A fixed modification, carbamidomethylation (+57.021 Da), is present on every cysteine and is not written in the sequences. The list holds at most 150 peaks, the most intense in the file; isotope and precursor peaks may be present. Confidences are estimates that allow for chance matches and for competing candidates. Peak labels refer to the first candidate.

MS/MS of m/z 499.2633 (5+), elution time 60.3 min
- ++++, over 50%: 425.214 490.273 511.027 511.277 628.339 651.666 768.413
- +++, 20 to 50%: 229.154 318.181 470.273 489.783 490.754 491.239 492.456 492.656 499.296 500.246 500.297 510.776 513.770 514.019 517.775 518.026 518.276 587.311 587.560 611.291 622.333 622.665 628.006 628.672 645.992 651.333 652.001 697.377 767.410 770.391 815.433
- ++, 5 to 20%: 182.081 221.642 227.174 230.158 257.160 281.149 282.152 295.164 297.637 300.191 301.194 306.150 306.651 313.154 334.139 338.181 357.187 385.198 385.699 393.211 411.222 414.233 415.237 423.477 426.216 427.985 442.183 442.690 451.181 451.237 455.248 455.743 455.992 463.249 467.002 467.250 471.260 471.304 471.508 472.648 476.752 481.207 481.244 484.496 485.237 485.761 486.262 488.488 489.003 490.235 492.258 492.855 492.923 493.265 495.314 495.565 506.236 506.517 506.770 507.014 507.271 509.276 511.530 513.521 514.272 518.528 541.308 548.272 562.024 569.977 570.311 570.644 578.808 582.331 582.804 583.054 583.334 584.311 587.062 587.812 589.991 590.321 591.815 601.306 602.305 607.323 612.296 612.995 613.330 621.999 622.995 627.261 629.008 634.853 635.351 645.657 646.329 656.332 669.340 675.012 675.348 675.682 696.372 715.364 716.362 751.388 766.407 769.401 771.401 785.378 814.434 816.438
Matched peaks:
182.081 y(1)
297.637 y(4)-NH3²⁺
306.150 y(4)²⁺
306.651 y(4)²⁺ iso1
338.181 y(2)
357.187 b(3)
425.214 y(3)
426.216 y(3) iso1
470.273 b(4)
541.308 b(5)
569.977 y(13)³⁺
570.311 y(13)³⁺ iso1
570.644 y(13)³⁺ iso2
589.991 b(15)³⁺
590.321 b(15)³⁺ iso1
611.291 y(4)
612.296 y(4) iso1
612.995 y(14)³⁺
613.330 y(14)³⁺ iso1
628.006 b(16)³⁺
628.339 a(6)
634.853 b(11)²⁺
651.333 y(15)³⁺
651.666 y(15)³⁺ iso1
652.001 y(15)³⁺ iso2
656.332 b(6)
675.012 y(16)³⁺
675.348 y(16)³⁺ iso1
675.682 y(16)³⁺ iso2
785.378 b(7)
Interpretation: AREIADEIKNKLKEENWSRY (0.90)
Formula: C109H174N32O35
Theoretical neutral mass: 2491.2819 Da
Precursor error: -0.7 ppm
Intensity explained: 24%
Bonds covered: 11 of 19
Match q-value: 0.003
Protein match: Inner arm dynein light chain (TCTEX2B, Q6IET4)
Position in protein: 48-67
Taxon: Chlamydomonas reinhardtii
Observed mass: 2491.280 Da
Order not shown by the fragments: A1-E3, I8-K11, L12-E15

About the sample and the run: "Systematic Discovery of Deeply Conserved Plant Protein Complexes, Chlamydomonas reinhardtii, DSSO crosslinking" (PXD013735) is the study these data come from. Species sampled: Chlamydomonas reinhardtii. The sample: run type: fraction series; strain: UTEX 90; material: whole-cell native extract; treatment: DSSO crosslinking (0.5 mM, 1 hour); extract: size exclusion chromatography fraction of native extract; fraction: SEC fraction 19. Proteolysis was carried out with chymotrypsin. Instrument: Orbitrap Fusion Lumos; fragmentation: CID.